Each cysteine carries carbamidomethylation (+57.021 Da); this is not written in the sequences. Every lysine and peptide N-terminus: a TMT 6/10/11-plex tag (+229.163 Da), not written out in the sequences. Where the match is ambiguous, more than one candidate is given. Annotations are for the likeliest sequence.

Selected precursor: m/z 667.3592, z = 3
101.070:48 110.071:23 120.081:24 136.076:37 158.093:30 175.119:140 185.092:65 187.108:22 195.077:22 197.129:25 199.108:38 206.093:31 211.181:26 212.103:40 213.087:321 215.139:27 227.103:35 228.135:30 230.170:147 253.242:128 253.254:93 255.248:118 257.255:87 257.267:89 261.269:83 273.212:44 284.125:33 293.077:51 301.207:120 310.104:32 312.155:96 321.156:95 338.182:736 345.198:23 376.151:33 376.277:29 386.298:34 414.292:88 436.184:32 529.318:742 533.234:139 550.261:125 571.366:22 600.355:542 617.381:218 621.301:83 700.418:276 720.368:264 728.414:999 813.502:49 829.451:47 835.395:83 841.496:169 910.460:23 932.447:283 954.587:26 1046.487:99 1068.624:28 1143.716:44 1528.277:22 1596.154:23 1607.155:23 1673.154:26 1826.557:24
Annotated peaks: 175.12 (y1 +R), 338.18 (y2 +Y), 550.26 (y4 +PD), 621.30 (y5 +A), 720.37 (y6 +V), 835.40 (y7 +D), 932.45 (y8 +P), 1046.49 (y9 +N), 301.21 (b1 +A), 414.29 (b2 +I), 529.32 (b3 +D), 600.36 (b4 +A), 728.41 (b5 +Q), 841.50 (b6 +I), 954.59 (b7 +L), 1068.62 (b8 +N), 158.09 (y1-NH3), 321.16 (y2-NH3), 436.18 (y3-NH3), 533.23 (y4-NH3), 273.21 (a1), 386.30 (a2), 700.42 (a5), 813.50 (a6), 185.09 (internal PD-CO), 212.10 (internal NP), 213.09 (internal PD), 228.14 (internal LN), 284.13 (internal APD), 312.16 (internal PDV), 376.15 (internal PDY), 101.07 (imm(Q)), 136.08 (imm(Y)), 230.17 (cleaved tag)
Interpretation: AIDAQILNPDVAPDYR
ID confidence: high, 99%
Modified residues: only the fixed ones
Monoisotopic mass: 1999.0577 Da
Error: -1.0 ppm
Intensity explained: 80%
Bond coverage: 14 of 15
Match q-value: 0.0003
Order not fixed by the main ion series: P13-D14

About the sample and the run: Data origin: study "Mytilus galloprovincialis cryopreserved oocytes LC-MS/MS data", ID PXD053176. The sample comes from Mytilus galloprovincialis. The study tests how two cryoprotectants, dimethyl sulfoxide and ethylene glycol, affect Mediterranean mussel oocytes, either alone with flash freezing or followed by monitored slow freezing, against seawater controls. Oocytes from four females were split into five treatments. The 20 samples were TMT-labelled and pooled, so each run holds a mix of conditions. The sample: material: oocytes; multiplexed conditions: seawater control, DMSO 1.5 M, ethylene glycol 1.5 M, each cryoprotectant with flash freezing or monitored slow freezing; fraction: 3. Protease for the digest: trypsin. The mass spectrometer used for acquisition was LTQ Orbitrap Elite.